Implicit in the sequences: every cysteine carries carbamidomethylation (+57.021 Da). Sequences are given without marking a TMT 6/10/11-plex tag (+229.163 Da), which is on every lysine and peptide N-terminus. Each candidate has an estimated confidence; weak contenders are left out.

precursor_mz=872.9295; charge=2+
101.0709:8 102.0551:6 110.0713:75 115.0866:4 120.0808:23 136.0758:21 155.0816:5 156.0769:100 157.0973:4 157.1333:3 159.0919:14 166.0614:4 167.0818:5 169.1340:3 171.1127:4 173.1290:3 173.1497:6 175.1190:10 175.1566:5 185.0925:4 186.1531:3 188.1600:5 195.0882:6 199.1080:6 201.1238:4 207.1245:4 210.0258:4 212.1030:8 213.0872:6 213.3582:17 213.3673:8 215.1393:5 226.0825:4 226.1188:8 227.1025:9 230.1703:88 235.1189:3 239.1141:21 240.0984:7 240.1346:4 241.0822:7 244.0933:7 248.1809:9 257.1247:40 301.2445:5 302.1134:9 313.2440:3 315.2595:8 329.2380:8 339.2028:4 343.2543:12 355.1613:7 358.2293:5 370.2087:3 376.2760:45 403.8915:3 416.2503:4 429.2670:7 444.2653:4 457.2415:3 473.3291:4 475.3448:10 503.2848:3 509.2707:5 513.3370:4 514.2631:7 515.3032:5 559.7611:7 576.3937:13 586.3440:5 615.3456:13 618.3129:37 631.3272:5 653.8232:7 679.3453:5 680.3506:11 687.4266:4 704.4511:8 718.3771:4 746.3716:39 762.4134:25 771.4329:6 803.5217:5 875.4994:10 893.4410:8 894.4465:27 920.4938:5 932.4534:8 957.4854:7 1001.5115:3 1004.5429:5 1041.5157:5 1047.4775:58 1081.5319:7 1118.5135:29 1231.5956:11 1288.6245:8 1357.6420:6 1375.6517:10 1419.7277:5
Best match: ICDQWDALGSLTH [99%]
Formula: C73[13C]4H118N19[15N]O24S; Calculated mass: 1743.8453 Da; Error: -0.5 ppm; Intensity explained: 54%; Cleavages seen: 12 of 12; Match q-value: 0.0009; Source protein: Alpha-actinin-4 (ACTN4, O43707); Location: 498-510; Neutral mass: 1743.844 Da; Termini: one end was not made by the enzyme; Order taken from the database: none
Peak labels: immonium Q 101.0709; immonium H 110.0713; y1 156.0769; immonium W 159.0919; int. LG 171.1127; int. SL-CO 173.1290; int. SL 201.1238; int. LT 215.1393; intact tag 230.1703; y2-H2O 239.1141; int. DQ 244.0933; y2 257.1247; int. WD 302.1134; a1 315.2595; b1 343.2543; y3 370.2087; y4 457.2415; b2 503.2848; y5 514.2631; b3 618.3129; a4 718.3771; b4 746.3716; b5 932.4534; b6 1047.4775; b7 1118.5135; b8 1231.5956; b9 1288.6245; b10-H2O 1357.6420; b10 1375.6517

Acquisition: The origin of the sample is Homo sapiens. The sample: material: esophageal biopsy; multiplexed: Barrett's esophagus, paired adjacent normal and non-Barrett's control biopsies. The proteins underwent trypsin digestion. Data were collected on Q Exactive HF-X. Fragment m/z values are singly charged equivalents where a charge could be assigned, and as recorded otherwise.